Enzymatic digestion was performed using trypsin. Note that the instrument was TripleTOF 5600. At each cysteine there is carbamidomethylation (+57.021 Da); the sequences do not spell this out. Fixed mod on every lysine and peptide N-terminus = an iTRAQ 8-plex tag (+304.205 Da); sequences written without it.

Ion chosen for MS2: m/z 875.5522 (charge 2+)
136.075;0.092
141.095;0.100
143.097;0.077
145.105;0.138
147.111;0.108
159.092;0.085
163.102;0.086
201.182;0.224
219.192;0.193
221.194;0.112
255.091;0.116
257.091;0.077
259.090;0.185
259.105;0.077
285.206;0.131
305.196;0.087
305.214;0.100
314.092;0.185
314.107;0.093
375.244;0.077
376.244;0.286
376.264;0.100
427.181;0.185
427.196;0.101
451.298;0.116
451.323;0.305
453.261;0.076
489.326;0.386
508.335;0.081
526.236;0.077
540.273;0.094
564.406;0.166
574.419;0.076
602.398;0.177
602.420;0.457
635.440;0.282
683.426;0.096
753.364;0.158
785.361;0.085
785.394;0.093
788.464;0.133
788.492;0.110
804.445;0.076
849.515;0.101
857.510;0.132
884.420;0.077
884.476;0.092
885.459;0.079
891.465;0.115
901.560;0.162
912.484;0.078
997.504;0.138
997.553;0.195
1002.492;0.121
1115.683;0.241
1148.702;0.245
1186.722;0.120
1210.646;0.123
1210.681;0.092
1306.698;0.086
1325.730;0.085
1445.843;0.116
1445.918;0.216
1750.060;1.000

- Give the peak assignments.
  602.420 (b3), 489.326 (b2), 451.323 (y1), 376.244 (b1), 635.440 (y3), 1148.702 (y7), 1115.683 (b7), 564.406 (y2), 1186.722 (b8), 788.492 (b4), 305.214 (cleaved tag), 159.092 (imm W), 574.419 (a3)

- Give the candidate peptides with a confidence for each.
  ALIWLVDALK
ID confidence: 99%
Runners-up: -